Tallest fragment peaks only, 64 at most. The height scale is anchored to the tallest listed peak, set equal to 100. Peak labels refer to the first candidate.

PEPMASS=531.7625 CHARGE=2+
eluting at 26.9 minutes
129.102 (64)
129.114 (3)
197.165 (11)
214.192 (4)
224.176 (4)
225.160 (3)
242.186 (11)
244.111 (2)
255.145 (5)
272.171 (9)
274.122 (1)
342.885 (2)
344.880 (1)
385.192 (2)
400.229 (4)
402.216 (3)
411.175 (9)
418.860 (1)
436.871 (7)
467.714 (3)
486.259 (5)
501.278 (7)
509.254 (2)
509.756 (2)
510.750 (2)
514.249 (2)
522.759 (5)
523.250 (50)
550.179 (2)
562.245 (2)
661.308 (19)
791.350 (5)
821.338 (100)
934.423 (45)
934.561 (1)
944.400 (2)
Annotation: 821.338 (y6), 523.250 (p-NH3^2), 934.423 (y7), 661.308 (y5), 242.186 (b2), 272.171 (y2), 411.175 (y6^2), 501.278 (y4), 255.145 (y2-NH3), 522.759 (p-H2O^2), 791.350 (b6), 224.176 (b2-H2O), 400.229 (y3), 214.192 (a2), 225.160 (b2-NH3), 467.714 (y7^2), 129.114 (immonium R), 402.216 (b3), 385.192 (b3-NH3), 562.245 (b4), 274.122 (internal IC[Carbamidomethyl])
Candidates, best first:
- KIC[Carbamidomethyl]C[Carbamidomethyl]TQPR, probability 99%
Modifications: carbamidomethylation on C3 and carbamidomethylation on C4; Monoisotopic mass: 1061.5110 Da; Cleavages seen: 6 of 7; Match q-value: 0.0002; Protein: Pre-mRNA-splicing factor ATP-dependent RNA helicase-like protein cdc28 (cdc28, Q10752); Precursor neutral mass: 1061.510 Da

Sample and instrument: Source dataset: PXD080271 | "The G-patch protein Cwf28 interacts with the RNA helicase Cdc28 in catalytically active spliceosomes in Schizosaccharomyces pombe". Sample species: Schizosaccharomyces pombe. The study asks which proteins associate with the essential fission yeast G-patch protein Cwf28, to place it within the spliceosome. Native Cwf28-containing complexes were isolated by tandem affinity purification from a TAP-tagged strain and identified by LC-MS/MS. Two biological replicates were each measured in technical duplicate, with no control pulldown. Conditions of this sample: strain: h- cwf28-TAP::KanMX4; genotype: Cwf28 C-terminally TAP-tagged; material: tandem affinity purification eluate from cells; treatment: bait: Cwf28-TAP; medium: YE + 5S, 32 °C; extract: tandem affinity purification, tryptic digest. Digest: trypsin. How were the spectra acquired? On LTQ Orbitrap Elite, using HCD.